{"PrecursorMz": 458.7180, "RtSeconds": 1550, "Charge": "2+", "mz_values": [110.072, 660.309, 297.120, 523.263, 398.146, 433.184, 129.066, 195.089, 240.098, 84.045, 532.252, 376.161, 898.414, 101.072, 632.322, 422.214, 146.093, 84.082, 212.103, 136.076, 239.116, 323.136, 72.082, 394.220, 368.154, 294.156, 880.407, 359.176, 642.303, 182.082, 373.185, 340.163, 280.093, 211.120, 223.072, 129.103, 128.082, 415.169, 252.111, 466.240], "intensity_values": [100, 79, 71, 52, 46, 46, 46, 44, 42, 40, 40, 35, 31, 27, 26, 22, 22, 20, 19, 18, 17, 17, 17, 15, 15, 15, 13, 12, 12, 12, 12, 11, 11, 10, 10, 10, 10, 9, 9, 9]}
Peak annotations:
y1: 182.08
y3: 376.16
y4: 433.18
y5: 532.25
y7: 660.31
b2-H2O: 239.12
b2-NH3: 240.10
b3-NH3: 297.12
b4-NH3: 368.15
b5-H2O: 466.24
b6-H2O: 523.26
b8-H2O++: 359.18
a1: 101.07
int(GA): 129.07
int(GH): 195.09
int(GHG): 252.11
int(VGH): 294.16
V immonium: 72.08
Q-NH3 immonium: 84.05
H immonium: 110.07
Y immonium: 136.08
Peptide matches:
1. QQGAVGHGY | 0.99
Modified residues: none; Molecular formula: C39H57N13O13; Monoisotopic mass: 915.4199 Da; Precursor error: +1.7 ppm; Explained intensity: 69%; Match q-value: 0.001; Taxon: Homo sapiens; Stretches of unproven order: G3-A4, H7-G8

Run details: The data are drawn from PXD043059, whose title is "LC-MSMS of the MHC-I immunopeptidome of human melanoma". Taxon: Homo sapiens. Prep note: protease digestion skipped. The data come from orbitrap.